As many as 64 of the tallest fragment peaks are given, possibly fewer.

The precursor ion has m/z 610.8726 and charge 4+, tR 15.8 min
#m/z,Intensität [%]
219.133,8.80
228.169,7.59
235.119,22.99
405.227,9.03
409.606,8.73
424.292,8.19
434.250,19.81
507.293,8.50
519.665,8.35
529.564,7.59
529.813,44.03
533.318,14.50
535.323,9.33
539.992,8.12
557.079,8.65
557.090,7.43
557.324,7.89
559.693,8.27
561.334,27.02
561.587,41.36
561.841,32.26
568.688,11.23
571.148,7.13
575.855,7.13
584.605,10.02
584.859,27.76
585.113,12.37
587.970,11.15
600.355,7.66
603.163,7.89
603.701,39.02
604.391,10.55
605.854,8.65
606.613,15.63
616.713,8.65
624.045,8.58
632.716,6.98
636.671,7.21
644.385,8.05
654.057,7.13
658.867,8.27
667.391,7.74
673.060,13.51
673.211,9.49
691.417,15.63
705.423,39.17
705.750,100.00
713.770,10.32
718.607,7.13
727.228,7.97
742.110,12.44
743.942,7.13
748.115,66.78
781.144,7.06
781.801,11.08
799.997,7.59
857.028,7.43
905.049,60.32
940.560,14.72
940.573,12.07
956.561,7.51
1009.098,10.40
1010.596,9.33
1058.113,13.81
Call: VVKPHAPLIKFPNRRDKPKLS
Match confidence: very high, 99%
Other possibilities: none in contention
Modified residues: none
Calculated monoisotopic mass: 2439.4591 Da
Matched intensity: 43%
Bonds covered: 10 of 20
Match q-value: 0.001
Measured neutral mass: 2439.461 Da
Identified fragments: 219.133 y2+, 557.324 y9++, 605.854 y10++, 905.049 y15++, 603.701 y15+++, 940.560 y16++, 1009.098 y17++, 673.060 y17+++, 705.423 y18+++, 748.115 y19+++, 561.334 y19++++, 781.144 y20+++, 424.292 b4+, 533.318 b14+++, 606.613 prec-NH3++++, 434.250 int. KPHA, 561.587 y19++++ iso1, 561.841 y19++++ iso2

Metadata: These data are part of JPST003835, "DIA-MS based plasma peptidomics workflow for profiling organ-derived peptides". The material is from Mus musculus. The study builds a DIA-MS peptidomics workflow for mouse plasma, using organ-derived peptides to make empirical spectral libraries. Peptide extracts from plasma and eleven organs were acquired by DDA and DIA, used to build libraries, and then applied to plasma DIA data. Sample details: material: kidney; extract: endogenous peptide extract. Was there a digestion step? No, the peptides were measured without protease treatment. Run on timsTOF HT.